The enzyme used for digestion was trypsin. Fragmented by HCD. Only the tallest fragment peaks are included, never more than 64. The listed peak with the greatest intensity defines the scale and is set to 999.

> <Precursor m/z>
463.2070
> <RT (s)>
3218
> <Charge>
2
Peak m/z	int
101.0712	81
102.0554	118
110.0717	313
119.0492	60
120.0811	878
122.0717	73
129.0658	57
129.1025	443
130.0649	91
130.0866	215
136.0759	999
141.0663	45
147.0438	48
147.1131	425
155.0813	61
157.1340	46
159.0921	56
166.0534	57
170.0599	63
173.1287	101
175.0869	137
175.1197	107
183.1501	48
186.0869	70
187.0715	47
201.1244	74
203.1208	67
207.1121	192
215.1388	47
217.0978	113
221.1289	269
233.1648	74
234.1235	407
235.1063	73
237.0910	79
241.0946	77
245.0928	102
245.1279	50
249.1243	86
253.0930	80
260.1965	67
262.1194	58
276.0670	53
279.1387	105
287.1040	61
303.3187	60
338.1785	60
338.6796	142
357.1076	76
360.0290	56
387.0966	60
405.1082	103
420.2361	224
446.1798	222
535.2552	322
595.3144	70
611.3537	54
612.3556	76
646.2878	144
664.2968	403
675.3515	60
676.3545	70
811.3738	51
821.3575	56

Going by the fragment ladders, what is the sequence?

The 2+ precursor at m/z 463.2070 corresponds to a neutral mass of 924.399 Da.

y series, read from the C-terminus, beginning at water plus a proton (19.018):
y1 147.1131: +128.0953 = K
y2 260.1965: +113.0834 = L/I
y4 535.2552: +275.0587 = a gap that fits C(+57.02) + D (order open)
y5 664.2968: +129.0416 = E
y6 811.3738: +147.0770 = F
From the final y ion to the whole peptide (MH+): 114.03 = N

So far the sequence reads NFE<gap 275.0587>LK, with masses in place of the unread parts. I and L are not distinguished.

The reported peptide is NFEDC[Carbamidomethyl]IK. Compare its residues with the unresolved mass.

DC[Carbamidomethyl] weighs 275.058, for the gap of 275.0587.
Whole peptide: calculated 924.401 Da, measured 924.399.

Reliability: firm, 99%
Peak identities:
immonium F	120.0811
y(1)-18	129.1025
y(1)	147.1131
a(2)	234.1235
y(5)	664.2968
y(4)	535.2552
y(1)-17	130.0866
y(5)-18	646.2878
immonium E	102.0554
EDC[Carbamidomethyl] internal	405.1082
b(2)-17	245.0928
y(2)	260.1965
EDC[Carbamidomethyl]-18 internal	387.0966
b(2)	262.1194
y(6)	811.3738